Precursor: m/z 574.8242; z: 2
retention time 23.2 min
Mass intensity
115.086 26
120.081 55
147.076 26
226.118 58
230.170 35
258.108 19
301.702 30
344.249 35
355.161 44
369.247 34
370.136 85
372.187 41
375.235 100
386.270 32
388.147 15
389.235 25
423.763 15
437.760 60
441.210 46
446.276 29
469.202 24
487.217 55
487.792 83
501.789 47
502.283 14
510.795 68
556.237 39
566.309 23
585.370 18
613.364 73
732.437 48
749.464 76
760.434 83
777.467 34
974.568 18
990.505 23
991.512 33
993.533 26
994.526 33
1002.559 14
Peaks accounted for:
- 147.076: y1
- 372.187: y3
- 386.270: b1
- 777.467: b4
- 389.235: b4(2+)
- 437.760: b5(2+)
- 501.789: b6(2+)
- 258.108: y2-17
- 355.161: y3-17
- 613.364: b3-17
- 760.434: b4-17
- 749.464: a4
- 566.309: prec-17(2+)
- 120.081: immonium F
- 230.170: whole tag
Putative peptide: [TMT6plex]-RPFFPQQ
Certainty: 85%
Alternatives: other, probability 15%
PTMs: a TMT 6/10/11-plex tag on the N-terminus
Theoretical neutral mass: 1147.6341 Da
Mass error: -0.2 ppm
Share of listed intensity explained: 41%
Species: Homo sapiens
Measured neutral mass: 1147.634 Da
Specificity: one end was not made by the enzyme
Order taken from the database: P2-F4

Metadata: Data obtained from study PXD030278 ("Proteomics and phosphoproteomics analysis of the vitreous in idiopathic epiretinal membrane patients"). The sample was sourced from Homo sapiens. Peptides were generated by digestion with trypsin. Instrument and fragmentation method: Orbitrap Exploris 480, HCD.